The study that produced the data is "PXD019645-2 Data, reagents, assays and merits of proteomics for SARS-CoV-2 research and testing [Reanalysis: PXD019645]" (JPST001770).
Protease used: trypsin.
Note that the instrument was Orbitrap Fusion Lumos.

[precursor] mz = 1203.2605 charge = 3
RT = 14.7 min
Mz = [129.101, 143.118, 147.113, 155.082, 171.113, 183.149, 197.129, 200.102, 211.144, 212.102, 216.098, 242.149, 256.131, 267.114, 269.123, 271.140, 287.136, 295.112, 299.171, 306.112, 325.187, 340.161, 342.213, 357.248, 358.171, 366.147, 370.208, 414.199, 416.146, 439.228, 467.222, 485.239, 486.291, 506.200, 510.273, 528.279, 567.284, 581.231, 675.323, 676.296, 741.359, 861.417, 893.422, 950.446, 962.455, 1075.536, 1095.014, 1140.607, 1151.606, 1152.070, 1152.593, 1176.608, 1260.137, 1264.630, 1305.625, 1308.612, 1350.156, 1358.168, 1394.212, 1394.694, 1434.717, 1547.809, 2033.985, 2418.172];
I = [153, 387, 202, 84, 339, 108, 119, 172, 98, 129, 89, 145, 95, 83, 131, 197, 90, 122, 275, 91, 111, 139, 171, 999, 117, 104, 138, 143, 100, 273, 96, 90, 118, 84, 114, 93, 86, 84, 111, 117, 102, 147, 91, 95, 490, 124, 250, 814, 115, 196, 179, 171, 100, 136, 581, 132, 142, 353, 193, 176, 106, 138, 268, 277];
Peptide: AVAGASAM[+15.9949]FAGLQDLGVANGEDLKETLTNC[+57.0215]TEPLK (prob. 99%)
Calculated mass: 3606.7546 Da
Precursor mass error: +1.4 ppm
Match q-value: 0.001
Neutral mass: 3606.760 Da
Order taken from the database: A1-V2, S6-A7, F9-A10, L12-D14, L15-K24, N29-T31, P33-L34
Ions assigned: 357.248 y3, 1305.625 y11, 962.455 y8, 143.118 a2, 1358.168 y25++, 171.113 b2, 299.171 b4, 439.228 b6-H2O, 147.113 y1, 1152.070 b24++, 200.102 int(AGA), 1176.608 y10, 342.213 a5, 129.101 y1-H2O, 861.417 y7, 242.149 b3, 414.199 int(GLQD), 370.208 b5, 1264.630 y23-NH3++, 1075.536 y9, 295.112 int(M[+15.9949]F), 486.291 y4, 1151.606 y21++, 510.273 b7-H2O, 675.323 b8, 183.149 int(PL-CO), 366.147 int(AM[+15.9949]F), 211.144 int(PL), 950.446 b11, 528.279 b7, 893.422 b10, 306.112 int(SAM[+15.9949]), 287.136 int(AGAS), 216.098 int(TN), 267.114 int(M[+15.9949]F-CO)